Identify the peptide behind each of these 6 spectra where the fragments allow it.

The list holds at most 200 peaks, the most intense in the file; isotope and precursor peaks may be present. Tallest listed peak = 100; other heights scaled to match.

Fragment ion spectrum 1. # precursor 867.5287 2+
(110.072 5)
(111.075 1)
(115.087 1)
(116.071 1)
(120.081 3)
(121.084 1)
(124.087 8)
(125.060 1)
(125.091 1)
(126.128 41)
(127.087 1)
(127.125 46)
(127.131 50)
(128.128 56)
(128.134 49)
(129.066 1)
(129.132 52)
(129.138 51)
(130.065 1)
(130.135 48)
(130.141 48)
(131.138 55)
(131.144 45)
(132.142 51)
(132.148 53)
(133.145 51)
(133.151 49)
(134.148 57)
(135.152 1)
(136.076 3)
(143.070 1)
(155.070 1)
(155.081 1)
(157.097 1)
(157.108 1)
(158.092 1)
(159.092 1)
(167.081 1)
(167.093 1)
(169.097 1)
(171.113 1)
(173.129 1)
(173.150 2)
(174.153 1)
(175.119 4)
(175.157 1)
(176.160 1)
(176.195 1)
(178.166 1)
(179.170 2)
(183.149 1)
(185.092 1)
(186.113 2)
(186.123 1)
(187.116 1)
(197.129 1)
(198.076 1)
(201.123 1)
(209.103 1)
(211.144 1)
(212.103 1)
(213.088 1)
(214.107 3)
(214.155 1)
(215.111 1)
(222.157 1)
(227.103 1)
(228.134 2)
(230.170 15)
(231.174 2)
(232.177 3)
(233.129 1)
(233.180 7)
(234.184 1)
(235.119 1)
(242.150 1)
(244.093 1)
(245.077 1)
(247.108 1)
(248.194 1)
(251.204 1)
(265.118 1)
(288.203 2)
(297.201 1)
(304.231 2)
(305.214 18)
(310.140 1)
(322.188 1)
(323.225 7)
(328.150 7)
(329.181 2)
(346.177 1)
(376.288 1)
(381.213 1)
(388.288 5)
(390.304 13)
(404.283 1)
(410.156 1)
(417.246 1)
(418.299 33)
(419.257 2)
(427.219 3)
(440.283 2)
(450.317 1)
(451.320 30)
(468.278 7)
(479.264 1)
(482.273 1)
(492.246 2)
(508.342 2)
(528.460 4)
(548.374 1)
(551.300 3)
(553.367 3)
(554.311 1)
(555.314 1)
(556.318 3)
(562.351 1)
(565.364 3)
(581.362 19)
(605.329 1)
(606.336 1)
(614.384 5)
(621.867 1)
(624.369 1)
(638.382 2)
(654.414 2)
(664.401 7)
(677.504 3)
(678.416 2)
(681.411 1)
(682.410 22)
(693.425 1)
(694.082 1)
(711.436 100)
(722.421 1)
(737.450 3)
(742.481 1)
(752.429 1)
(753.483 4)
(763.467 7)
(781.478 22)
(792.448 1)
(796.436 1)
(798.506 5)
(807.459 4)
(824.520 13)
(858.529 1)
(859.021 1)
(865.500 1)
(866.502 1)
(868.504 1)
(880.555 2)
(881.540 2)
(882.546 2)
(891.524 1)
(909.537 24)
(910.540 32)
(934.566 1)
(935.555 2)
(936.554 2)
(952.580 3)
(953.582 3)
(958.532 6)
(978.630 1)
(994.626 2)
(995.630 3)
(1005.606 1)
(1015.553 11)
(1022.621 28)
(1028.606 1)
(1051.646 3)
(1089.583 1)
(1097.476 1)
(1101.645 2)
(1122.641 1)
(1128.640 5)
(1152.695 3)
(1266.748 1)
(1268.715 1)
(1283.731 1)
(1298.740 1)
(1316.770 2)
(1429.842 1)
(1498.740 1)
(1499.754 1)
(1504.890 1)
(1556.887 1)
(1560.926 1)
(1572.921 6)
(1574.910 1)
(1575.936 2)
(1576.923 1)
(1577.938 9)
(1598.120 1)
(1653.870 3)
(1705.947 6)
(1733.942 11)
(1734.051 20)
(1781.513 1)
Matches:
1) (+304.21)-LYTVQIPYK(+304.21) selected as M+1: 99%
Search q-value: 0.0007
Peak identities: 451.32 [y1+]; 614.38 [y2+]; 711.44 [y3+]; 824.52 [y4+]; 952.58 [y5+]; 1051.65 [y6+]; 1152.70 [y7+]; 418.30 [b1+]; 581.36 [b2+]; 682.41 [b3+]; 781.48 [b4+]; 909.54 [b5+]; 1022.62 [b6+]; 693.43 [y3-H2O+]; 935.56 [y5-NH3+]; 468.28 [y5-NH3++]; 1298.74 [y8-NH3+]; 664.40 [b3-H2O+]; 763.47 [b4-H2O+]; 891.52 [b5-H2O+]; 390.30 [a1+]; 553.37 [a2+]; 654.41 [a3+]; 753.48 [a4+]; 881.54 [a5+]; 994.63 [a6+]; 173.13 [internal-TV-CO]; 183.15 [internal-IP-CO]; 201.12 [internal-TV]; 211.14 [internal-IP]; 214.16 [internal-QI-CO]; 228.13 [internal-VQ]; 242.15 [internal-QI]; 247.11 [internal-YT-H2O]; 265.12 [internal-YT]; 329.18 [internal-TVQ]; 492.25 [internal-YTVQ]; 136.08 [immonium Y]; 305.21 [tag ion]; 126.13 [tag reporter]; 127.13 [tag reporter]; 127.13 [tag reporter]; 128.13 [tag reporter]; 128.13 [tag reporter]; 129.13 [tag reporter]; 129.14 [tag reporter]; 130.14 [tag reporter]; 130.14 [tag reporter]; 131.14 [tag reporter]; 131.14 [tag reporter]; 132.14 [tag reporter]; 132.15 [tag reporter]; 133.15 [tag reporter]; 133.15 [tag reporter]; 134.15 [tag reporter]; 135.15 [tag reporter]; 882.55 [a5+ isotope]; 910.54 [b5+ isotope]; 936.55 [y5-NH3+ isotope]; 953.58 [y5+ isotope]; 995.63 [a6+ isotope]

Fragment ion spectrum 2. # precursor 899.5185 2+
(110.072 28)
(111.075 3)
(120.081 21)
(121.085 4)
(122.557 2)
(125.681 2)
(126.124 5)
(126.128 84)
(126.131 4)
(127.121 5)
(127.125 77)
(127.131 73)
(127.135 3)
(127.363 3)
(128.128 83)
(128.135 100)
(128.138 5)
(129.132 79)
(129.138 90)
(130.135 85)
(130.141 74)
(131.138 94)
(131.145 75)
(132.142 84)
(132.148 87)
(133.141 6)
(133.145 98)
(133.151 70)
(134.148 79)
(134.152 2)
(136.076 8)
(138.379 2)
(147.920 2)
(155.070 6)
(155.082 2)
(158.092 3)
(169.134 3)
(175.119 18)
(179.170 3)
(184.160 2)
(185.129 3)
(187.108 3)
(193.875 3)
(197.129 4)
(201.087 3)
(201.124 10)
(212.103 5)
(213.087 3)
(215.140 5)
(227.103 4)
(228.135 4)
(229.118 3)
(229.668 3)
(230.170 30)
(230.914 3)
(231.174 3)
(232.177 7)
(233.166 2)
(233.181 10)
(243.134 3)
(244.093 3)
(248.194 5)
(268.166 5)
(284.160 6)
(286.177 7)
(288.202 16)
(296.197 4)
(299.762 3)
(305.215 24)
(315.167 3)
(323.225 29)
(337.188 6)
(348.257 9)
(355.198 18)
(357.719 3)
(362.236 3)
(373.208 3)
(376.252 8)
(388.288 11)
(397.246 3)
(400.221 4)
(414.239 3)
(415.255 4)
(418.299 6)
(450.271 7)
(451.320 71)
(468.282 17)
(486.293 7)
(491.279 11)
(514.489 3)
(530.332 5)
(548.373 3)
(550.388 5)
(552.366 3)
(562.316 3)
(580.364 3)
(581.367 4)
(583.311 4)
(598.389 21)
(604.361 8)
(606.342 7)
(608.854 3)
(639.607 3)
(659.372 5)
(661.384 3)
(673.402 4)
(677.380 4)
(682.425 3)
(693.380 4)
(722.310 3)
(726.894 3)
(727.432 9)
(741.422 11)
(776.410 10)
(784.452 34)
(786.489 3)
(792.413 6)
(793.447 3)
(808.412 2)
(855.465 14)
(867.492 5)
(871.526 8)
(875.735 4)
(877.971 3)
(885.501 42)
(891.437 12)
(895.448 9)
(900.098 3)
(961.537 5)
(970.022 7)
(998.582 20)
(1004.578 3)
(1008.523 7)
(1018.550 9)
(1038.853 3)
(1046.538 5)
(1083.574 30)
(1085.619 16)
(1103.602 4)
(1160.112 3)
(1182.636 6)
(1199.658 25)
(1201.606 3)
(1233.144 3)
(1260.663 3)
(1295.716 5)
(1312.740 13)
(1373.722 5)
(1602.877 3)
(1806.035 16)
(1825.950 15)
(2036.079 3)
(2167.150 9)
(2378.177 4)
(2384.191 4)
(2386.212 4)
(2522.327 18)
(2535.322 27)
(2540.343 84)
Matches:
1) LSITALNSLTGEFK(+304.21): 99%
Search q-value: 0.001
Peak identities: 451.32 [y1+]; 598.39 [y2+]; 727.43 [y3+]; 784.45 [y4+]; 885.50 [y5+]; 998.58 [y6+]; 1085.62 [y7+]; 1199.66 [y8+]; 1312.74 [y9+]; 201.12 [b2+]; 415.26 [b4+]; 486.29 [b5+]; 867.49 [y5-H2O+]; 1295.72 [y9-NH3+]; 296.20 [b3-H2O+]; 397.25 [b4-H2O+]; 468.28 [b5-H2O+]; 581.37 [b6-H2O+]; 1182.64 [b12-H2O+]; 268.17 [internal-ITA-H2O]; 286.18 [internal-ITA]; 315.17 [internal-LNS]; 373.21 [internal-SITA]; 400.22 [internal-TALN]; 120.08 [immonium F]; 305.22 [tag ion]; 126.12 [tag reporter]; 126.13 [tag reporter]; 126.13 [tag reporter]; 127.12 [tag reporter]; 127.13 [tag reporter]; 127.13 [tag reporter]; 127.14 [tag reporter]; 128.13 [tag reporter]; 128.14 [tag reporter]; 128.14 [tag reporter]; 129.13 [tag reporter]; 129.14 [tag reporter]; 130.14 [tag reporter]; 130.14 [tag reporter]; 131.14 [tag reporter]; 131.15 [tag reporter]; 132.14 [tag reporter]; 132.15 [tag reporter]; 133.14 [tag reporter]; 133.15 [tag reporter]; 133.15 [tag reporter]; 134.15 [tag reporter]; 134.15 [tag reporter]; 121.09 [immonium F isotope]

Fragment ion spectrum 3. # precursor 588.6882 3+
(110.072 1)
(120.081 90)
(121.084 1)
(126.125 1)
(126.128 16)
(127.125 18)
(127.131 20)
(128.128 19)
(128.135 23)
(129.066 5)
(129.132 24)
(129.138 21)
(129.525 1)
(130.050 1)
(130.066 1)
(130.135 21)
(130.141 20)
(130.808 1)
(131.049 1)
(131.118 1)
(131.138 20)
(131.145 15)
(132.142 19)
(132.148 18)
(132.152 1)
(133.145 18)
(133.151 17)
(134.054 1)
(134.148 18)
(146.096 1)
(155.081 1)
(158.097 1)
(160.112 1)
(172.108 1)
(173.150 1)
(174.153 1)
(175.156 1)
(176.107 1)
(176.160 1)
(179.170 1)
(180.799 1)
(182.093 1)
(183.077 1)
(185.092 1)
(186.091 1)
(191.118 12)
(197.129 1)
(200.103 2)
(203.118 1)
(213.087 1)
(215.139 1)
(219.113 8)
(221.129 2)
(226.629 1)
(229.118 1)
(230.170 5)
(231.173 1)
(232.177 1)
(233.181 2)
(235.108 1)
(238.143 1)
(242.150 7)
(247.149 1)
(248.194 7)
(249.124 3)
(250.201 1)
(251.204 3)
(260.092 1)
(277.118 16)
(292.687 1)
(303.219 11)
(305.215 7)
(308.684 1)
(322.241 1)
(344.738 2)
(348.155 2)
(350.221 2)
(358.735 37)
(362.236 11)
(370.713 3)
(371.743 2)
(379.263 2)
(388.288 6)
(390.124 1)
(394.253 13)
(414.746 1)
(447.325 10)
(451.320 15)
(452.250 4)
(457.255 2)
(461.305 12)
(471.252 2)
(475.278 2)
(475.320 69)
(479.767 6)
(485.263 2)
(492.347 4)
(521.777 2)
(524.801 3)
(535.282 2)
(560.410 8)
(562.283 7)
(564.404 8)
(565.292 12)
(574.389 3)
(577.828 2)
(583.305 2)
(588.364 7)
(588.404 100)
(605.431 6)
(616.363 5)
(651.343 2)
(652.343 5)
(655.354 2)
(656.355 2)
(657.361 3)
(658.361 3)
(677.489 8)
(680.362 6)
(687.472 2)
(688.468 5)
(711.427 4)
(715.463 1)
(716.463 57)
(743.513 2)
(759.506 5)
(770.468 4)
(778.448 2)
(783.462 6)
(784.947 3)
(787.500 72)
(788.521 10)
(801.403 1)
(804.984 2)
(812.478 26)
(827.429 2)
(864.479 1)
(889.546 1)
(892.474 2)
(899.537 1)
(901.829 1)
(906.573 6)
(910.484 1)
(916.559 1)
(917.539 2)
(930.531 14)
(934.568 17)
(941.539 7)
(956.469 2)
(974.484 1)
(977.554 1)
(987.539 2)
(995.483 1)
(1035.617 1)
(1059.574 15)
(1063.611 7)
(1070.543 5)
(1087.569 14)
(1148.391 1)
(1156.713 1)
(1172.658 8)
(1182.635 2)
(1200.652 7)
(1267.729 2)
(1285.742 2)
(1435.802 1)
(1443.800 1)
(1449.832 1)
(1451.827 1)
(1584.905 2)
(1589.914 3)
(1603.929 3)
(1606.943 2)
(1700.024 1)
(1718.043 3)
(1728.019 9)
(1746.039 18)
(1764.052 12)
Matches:
1) (+304.21)-GLLQAFELLK(+304.21) plus an aluminium ion in place of three protons (+23.958 Da), site not determined: 90%
Peak identities: 451.32 [y1+]; 564.40 [y2+]; 677.49 [y3+]; 977.55 [y5+]; 524.80 [y6++]; 362.24 [b1+]; 475.32 [b2+]; 716.46 [b4+]; 787.50 [b5+]; 934.57 [b6+]; 1087.57 [b7+]; 1200.65 [b8+]; 812.48 [y4-H2O+]; 770.47 [b5-NH3+]; 916.56 [b6-H2O+]; 917.54 [b6-NH3+]; 1070.54 [b7-NH3+]; 1182.64 [b8-H2O+]; 447.33 [a2+]; 560.41 [a3+]; 688.47 [a4+]; 759.51 [a5+]; 906.57 [a6+]; 1059.57 [a7+]; 1172.66 [a8+]; 1764.05 [precursor+]; 172.11 [internal-QA-CO]; 191.12 [internal-AF-CO]; 200.10 [internal-QA]; 219.11 [internal-AF]; 242.15 [internal-LQ]; 120.08 [immonium F]; 305.22 [tag ion]; 126.13 [tag reporter]; 126.13 [tag reporter]; 127.13 [tag reporter]; 127.13 [tag reporter]; 128.13 [tag reporter]; 128.14 [tag reporter]; 129.13 [tag reporter]; 129.14 [tag reporter]; 130.14 [tag reporter]; 130.14 [tag reporter]; 131.14 [tag reporter]; 131.15 [tag reporter]; 132.14 [tag reporter]; 132.15 [tag reporter]; 132.15 [tag reporter]; 133.15 [tag reporter]; 133.15 [tag reporter]; 134.15 [tag reporter]; 121.08 [immonium F isotope]

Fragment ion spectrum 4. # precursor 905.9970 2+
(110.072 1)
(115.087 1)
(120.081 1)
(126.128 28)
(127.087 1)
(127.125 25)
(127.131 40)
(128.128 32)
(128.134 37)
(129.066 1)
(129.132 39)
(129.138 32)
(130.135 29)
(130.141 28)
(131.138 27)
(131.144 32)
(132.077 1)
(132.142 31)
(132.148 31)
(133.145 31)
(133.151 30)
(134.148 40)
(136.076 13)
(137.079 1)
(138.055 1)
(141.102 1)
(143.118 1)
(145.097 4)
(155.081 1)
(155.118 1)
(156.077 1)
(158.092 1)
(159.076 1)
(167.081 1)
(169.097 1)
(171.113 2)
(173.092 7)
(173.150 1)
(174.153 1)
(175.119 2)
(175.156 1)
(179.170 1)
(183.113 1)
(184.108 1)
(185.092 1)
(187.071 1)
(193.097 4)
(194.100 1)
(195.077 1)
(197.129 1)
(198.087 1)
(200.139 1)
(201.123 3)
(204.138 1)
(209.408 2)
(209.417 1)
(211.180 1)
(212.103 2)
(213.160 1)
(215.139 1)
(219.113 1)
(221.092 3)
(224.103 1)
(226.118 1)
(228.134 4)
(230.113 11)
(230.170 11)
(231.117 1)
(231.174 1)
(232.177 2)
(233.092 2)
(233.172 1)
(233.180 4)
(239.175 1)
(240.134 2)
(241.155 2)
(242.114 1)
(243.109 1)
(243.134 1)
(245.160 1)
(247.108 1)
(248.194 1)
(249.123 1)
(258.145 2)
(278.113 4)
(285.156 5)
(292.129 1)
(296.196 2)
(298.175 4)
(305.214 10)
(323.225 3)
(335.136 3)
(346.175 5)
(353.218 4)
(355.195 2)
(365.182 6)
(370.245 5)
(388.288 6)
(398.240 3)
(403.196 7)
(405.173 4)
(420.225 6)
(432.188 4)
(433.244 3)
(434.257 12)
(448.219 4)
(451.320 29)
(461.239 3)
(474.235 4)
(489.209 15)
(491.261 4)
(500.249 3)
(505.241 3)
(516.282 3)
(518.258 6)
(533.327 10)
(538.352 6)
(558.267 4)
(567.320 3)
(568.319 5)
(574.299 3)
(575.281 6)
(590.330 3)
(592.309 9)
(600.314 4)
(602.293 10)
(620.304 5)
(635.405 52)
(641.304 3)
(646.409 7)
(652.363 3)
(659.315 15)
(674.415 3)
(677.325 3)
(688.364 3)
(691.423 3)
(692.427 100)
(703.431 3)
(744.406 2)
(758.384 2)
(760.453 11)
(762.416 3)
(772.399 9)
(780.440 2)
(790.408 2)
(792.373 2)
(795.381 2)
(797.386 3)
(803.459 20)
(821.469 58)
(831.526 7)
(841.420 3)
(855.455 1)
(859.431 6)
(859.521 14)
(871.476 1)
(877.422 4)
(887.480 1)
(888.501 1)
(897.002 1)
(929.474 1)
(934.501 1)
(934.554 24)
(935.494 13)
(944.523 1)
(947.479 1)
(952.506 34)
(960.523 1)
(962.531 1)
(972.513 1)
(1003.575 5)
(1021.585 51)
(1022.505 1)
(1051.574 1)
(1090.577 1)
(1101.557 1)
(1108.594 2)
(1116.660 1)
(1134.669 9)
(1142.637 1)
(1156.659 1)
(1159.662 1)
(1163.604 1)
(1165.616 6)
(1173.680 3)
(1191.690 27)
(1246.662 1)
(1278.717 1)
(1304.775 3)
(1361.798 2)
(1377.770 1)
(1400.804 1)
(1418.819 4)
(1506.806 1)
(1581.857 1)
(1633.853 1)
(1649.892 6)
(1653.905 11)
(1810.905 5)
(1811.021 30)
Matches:
1) TAGYGGLGLSIEGPSK(+304.21): 99%
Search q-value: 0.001
Peak identities: 451.32 [y1+]; 538.35 [y2+]; 635.41 [y3+]; 692.43 [y4+]; 821.47 [y5+]; 934.55 [y6+]; 1021.59 [y7+]; 1134.67 [y8+]; 1191.69 [y9+]; 1304.78 [y10+]; 1361.80 [y11+]; 1418.82 [y12+]; 173.09 [b2+]; 230.11 [b3+]; 620.30 [b7+]; 677.33 [b8+]; 790.41 [b9+]; 674.42 [y4-H2O+]; 803.46 [y5-H2O+]; 1003.58 [y7-H2O+]; 1116.66 [y8-H2O+]; 1173.68 [y9-H2O+]; 1400.80 [y12-H2O+]; 155.08 [b2-H2O+]; 212.10 [b3-H2O+]; 432.19 [b5-H2O+]; 489.21 [b6-H2O+]; 602.29 [b7-H2O+]; 659.32 [b8-H2O+]; 772.40 [b9-H2O+]; 859.43 [b10-H2O+]; 972.51 [b11-H2O+]; 1101.56 [b12-H2O+]; 145.10 [a2+]; 592.31 [a7+]; 762.42 [a9+]; 129.07 [internal-AG]; 143.12 [internal-GL-CO]; 159.08 [internal-EG-CO]; 167.08 [internal-PS-H2O]; 171.11 [internal-GL]; 183.11 [internal-LS-H2O]; 185.09 [internal-PS]; 187.07 [internal-EG]; 193.10 [internal-GY-CO]; 201.12 [internal-LS]; 215.14 [internal-IE-CO]; 221.09 [internal-GY]; 224.10 [internal-GPS-H2O]; 228.13 [internal-GGL]; 240.13 [internal-GLS-H2O]; 242.11 [internal-GPS]; 243.13 [internal-IE]; 258.15 [internal-GLS]; 278.11 [internal-GYG]; 285.16 [internal-GGLG]; 292.13 [internal-AGY]; 335.14 [internal-GYGG]; 136.08 [immonium Y]; 305.21 [tag ion]; 126.13 [tag reporter]; 127.13 [tag reporter]; 127.13 [tag reporter]; 128.13 [tag reporter]; 128.13 [tag reporter]; 129.13 [tag reporter]; 129.14 [tag reporter]; 130.14 [tag reporter]; 130.14 [tag reporter]; 131.14 [tag reporter]; 131.14 [tag reporter]; 132.14 [tag reporter]; 132.15 [tag reporter]; 133.15 [tag reporter]; 133.15 [tag reporter]; 134.15 [tag reporter]; 137.08 [immonium Y isotope]; 194.10 [internal-GY-CO isotope]; 231.12 [b3+ isotope]

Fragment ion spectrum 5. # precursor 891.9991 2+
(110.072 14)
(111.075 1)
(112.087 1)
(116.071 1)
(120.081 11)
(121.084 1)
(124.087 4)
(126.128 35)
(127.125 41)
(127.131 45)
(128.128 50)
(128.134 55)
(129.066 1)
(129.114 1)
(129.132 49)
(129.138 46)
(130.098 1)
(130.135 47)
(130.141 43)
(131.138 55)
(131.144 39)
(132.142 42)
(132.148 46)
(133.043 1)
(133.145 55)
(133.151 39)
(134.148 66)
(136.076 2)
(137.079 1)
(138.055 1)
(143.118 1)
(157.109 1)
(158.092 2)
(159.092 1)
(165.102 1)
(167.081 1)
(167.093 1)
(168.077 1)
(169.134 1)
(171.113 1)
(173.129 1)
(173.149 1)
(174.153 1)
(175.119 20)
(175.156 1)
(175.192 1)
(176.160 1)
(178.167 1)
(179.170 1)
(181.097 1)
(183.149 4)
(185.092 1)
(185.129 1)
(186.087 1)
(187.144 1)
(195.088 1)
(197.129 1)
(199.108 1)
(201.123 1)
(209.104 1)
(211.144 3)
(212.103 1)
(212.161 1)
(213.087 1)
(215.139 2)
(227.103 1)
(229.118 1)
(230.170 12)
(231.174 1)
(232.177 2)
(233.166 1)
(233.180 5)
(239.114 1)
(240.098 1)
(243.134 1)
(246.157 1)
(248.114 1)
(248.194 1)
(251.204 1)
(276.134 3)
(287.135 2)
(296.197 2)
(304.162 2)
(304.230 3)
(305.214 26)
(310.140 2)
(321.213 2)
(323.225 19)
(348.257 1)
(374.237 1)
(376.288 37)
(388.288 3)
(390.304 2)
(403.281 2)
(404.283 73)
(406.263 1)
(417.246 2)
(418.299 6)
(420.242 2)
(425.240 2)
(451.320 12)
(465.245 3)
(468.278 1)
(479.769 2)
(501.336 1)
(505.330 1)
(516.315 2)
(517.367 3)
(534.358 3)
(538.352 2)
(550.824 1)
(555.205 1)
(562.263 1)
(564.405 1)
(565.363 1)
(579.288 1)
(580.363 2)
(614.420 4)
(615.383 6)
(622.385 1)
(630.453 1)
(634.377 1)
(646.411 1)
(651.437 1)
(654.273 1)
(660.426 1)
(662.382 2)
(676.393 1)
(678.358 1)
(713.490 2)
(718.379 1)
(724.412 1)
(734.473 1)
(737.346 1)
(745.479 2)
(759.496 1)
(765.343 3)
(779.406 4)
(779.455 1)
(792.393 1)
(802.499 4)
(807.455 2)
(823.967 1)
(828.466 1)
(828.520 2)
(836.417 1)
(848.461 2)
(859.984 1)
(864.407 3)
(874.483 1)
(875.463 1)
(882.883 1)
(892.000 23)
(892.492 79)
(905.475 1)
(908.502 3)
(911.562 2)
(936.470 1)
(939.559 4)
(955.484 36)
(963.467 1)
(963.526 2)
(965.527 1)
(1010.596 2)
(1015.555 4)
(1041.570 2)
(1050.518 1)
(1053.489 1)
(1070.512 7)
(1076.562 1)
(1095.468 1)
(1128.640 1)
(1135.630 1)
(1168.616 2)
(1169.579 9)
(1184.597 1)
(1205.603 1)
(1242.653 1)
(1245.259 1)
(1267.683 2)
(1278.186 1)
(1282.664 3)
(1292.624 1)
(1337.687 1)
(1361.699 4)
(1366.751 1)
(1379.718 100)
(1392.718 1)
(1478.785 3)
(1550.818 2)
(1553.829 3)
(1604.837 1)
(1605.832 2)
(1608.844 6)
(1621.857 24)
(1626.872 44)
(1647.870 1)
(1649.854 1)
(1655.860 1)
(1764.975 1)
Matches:
1) (+304.21)-VPIVDGD(-18.01)GEVVLER: 65%
2) (+304.21)-VPIVDGDGE(-18.01)VVLER: 20%
These differ only in where the modification sits.
Peak identities for the leading candidate: 175.12 [y1+]; 304.16 [y2+]; 417.25 [y3+]; 516.32 [y4+]; 615.38 [y5+]; 955.48 [y9+]; 1070.51 [y10+]; 1169.58 [y11+]; 1282.66 [y12+]; 1379.72 [y13+]; 404.28 [b1+]; 501.34 [b2+]; 614.42 [b3+]; 713.49 [b4+]; 828.52 [b5+]; 1168.62 [b9+]; 1267.68 [b10+]; 1366.75 [b11+]; 157.11 [y1-H2O+]; 158.09 [y1-NH3+]; 287.14 [y2-NH3+]; 1053.49 [y10-NH3+]; 1361.70 [y13-H2O+]; 376.29 [a1+]; 892.00 [precursor++]; 183.15 [internal-PI-CO]; 201.12 [internal-EV-CO]; 211.14 [internal-PI]; 215.14 [internal-LE-CO]; 229.12 [internal-EV]; 243.13 [internal-LE]; 425.24 [internal-PIVD]; 112.09 [immonium R-NH3]; 129.11 [immonium R]; 305.21 [tag ion]; 126.13 [tag reporter]; 127.13 [tag reporter]; 127.13 [tag reporter]; 128.13 [tag reporter]; 128.13 [tag reporter]; 129.13 [tag reporter]; 129.14 [tag reporter]; 130.14 [tag reporter]; 130.14 [tag reporter]; 131.14 [tag reporter]; 131.14 [tag reporter]; 132.14 [tag reporter]; 132.15 [tag reporter]; 133.15 [tag reporter]; 133.15 [tag reporter]; 134.15 [tag reporter]

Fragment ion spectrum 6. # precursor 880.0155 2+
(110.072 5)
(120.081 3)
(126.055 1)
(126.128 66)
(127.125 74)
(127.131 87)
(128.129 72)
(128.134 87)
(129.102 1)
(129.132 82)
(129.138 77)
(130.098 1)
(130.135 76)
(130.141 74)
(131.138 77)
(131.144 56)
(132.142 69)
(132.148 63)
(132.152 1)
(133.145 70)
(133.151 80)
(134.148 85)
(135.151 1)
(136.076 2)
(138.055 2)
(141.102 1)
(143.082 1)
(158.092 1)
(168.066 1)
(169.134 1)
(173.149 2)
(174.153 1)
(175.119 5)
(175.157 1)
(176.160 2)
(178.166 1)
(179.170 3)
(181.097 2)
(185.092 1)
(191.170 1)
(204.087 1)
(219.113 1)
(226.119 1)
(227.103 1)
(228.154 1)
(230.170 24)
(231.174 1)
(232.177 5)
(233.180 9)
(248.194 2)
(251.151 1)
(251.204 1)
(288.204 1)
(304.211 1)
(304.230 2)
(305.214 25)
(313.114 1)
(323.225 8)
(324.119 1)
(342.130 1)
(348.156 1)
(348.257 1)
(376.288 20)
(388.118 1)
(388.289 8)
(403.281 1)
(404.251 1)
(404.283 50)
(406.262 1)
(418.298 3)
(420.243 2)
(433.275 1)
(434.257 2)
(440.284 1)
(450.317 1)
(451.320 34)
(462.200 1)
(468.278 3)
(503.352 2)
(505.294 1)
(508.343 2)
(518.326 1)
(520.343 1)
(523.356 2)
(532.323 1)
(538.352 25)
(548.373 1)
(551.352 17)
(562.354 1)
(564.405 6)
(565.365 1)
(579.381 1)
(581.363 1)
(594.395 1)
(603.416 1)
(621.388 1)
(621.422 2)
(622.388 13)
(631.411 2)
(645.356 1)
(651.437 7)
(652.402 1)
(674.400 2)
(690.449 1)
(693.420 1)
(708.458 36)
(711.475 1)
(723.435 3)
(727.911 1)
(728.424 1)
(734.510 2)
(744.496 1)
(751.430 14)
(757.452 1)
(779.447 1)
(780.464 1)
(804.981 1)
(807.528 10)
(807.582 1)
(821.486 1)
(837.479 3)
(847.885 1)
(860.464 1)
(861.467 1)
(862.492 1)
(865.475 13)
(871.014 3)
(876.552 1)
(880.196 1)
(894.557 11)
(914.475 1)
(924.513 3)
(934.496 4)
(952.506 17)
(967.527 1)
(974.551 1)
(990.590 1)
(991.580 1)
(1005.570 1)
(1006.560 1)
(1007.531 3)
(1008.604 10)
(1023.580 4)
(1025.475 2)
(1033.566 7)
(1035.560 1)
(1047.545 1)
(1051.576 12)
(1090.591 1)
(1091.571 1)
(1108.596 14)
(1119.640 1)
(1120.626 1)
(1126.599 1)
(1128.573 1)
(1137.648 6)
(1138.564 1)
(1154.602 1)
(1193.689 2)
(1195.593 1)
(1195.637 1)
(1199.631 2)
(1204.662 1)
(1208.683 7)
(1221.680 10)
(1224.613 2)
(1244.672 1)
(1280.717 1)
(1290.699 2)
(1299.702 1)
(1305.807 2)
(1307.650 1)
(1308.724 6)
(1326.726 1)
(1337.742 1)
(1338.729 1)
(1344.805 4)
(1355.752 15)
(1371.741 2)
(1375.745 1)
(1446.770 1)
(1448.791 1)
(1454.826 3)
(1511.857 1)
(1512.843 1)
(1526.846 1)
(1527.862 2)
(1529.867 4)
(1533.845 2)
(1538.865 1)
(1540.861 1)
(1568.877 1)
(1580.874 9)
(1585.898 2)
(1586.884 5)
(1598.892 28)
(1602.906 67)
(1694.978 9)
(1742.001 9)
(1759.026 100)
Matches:
1) (+304.21)-VFAENSVGLSK(+304.21): 99%
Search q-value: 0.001
Peak identities: 451.32 [y1+]; 538.35 [y2+]; 651.44 [y3+]; 708.46 [y4+]; 807.53 [y5+]; 894.56 [y6+]; 1008.60 [y7+]; 1137.65 [y8+]; 1208.68 [y9+]; 1355.75 [y10+]; 404.28 [b1+]; 551.35 [b2+]; 622.39 [b3+]; 751.43 [b4+]; 865.48 [b5+]; 952.51 [b6+]; 1051.58 [b7+]; 1108.60 [b8+]; 1221.68 [b9+]; 1308.72 [b10+]; 520.34 [y2-H2O+]; 690.45 [y4-H2O+]; 876.55 [y6-H2O+]; 990.59 [y7-H2O+]; 991.58 [y7-NH3+]; 1119.64 [y8-H2O+]; 1120.63 [y8-NH3+]; 1337.74 [y10-H2O+]; 1338.73 [y10-NH3+]; 934.50 [b6-H2O+]; 1033.57 [b7-H2O+]; 1090.59 [b8-H2O+]; 1091.57 [b8-NH3+]; 1204.66 [b9-NH3+]; 1290.70 [b10-H2O+]; 376.29 [a1+]; 523.36 [a2+]; 594.40 [a3+]; 723.44 [a4+]; 837.48 [a5+]; 924.51 [a6+]; 1023.58 [a7+]; 1193.69 [a9+]; 1280.72 [a10+]; 871.01 [precursor-H2O++]; 1759.03 [precursor+]; 219.11 [internal-FA]; 348.16 [internal-FAE]; 462.20 [internal-FAEN]; 120.08 [immonium F]; 305.21 [tag ion]; 126.13 [tag reporter]; 127.13 [tag reporter]; 127.13 [tag reporter]; 128.13 [tag reporter]; 128.13 [tag reporter]; 129.13 [tag reporter]; 129.14 [tag reporter]; 130.14 [tag reporter]; 130.14 [tag reporter]; 131.14 [tag reporter]; 131.14 [tag reporter]; 132.14 [tag reporter]; 132.15 [tag reporter]; 132.15 [tag reporter]; 133.15 [tag reporter]; 133.15 [tag reporter]; 134.15 [tag reporter]; 135.15 [tag reporter]

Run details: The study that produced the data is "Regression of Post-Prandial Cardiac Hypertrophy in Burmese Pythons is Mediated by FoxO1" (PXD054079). The sample was sourced from Python bivittatus. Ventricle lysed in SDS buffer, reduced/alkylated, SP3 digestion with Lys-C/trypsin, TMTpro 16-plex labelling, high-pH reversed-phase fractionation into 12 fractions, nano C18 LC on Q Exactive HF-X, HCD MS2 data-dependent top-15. The peptides result from digestion with trypsin. Instrument | Q Exactive HF-X. Peaks come from MaxQuant's processed lists, in which most multiply charged fragments are given as 1+.